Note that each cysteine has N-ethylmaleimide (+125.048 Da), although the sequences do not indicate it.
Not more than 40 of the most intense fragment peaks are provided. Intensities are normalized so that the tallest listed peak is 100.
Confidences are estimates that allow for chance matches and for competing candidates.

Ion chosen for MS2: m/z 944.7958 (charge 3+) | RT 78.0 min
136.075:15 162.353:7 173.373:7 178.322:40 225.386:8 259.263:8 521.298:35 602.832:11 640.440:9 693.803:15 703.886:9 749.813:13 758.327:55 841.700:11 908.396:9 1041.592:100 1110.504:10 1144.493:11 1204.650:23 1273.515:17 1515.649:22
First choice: NEDEELEREELEIYPTDNLIVAAK
Chance of being right: 90%
Calculated monoisotopic mass: 2831.3713 Da; Mass error: -2.0 ppm; Bond coverage: 5 of 23; Precursor neutral mass: 2831.366 Da
Fragment matches:
136.075	Imm-Y
521.298	y10(2+)
602.832	y11(2+)
693.803	b11(2+)
749.813	b12-NH3(2+)
758.327	b12(2+)
1041.592	y10
1204.650	y11
1273.515	b10
1515.649	b12

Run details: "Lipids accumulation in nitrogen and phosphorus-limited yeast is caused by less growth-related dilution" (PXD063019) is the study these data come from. The study's record names Yarrowia lipolytica and Rhodotorula toruloides. Sample conditions: strain: IFO0880; material: cells; method: label-free data-dependent acquisition, Orbitrap Fusion Lumos. Enzyme used for proteolysis: trypsin. For these spectra the fragmentation method was HCD.